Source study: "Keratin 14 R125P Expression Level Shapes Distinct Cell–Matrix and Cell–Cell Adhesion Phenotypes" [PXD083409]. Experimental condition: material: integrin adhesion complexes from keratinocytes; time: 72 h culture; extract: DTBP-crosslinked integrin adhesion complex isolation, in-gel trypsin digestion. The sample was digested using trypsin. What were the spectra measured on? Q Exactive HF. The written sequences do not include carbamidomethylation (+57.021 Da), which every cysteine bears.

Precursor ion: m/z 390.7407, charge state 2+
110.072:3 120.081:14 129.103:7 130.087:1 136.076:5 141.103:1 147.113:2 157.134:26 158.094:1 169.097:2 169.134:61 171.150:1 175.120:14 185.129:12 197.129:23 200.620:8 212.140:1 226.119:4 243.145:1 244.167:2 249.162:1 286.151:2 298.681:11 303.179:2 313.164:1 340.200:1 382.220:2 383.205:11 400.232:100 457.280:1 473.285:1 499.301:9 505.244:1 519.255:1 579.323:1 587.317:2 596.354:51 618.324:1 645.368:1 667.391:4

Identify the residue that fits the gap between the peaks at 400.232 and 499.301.
The two peaks differ by 99.069; this matches valine (V), residue mass 99.068.

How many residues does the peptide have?
Length: 7 residues.

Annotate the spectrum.
  175.120 y_1 +R
  303.179 y_2 +Q
  400.232 y_3 +P
  499.301 y_4 +V
  596.354 y_5 +P
  298.681 y_5^2
  667.391 y_6 +A
  185.129 b_2 +LA
  158.094 y_1-17
  286.151 y_2-17
  382.220 y_3-18
  383.205 y_3-17
  579.323 y_5-17
  157.134 a_2
  141.103 internal-AP-28
  169.097 internal-AP
  169.134 internal-PV-28
  197.129 internal-PV
  226.119 internal-PQ

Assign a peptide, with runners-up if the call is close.
LAPVPQR, probability 0.99

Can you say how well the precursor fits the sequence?
The mass error is +1.9 ppm, as the calculated m/z is 390.7400.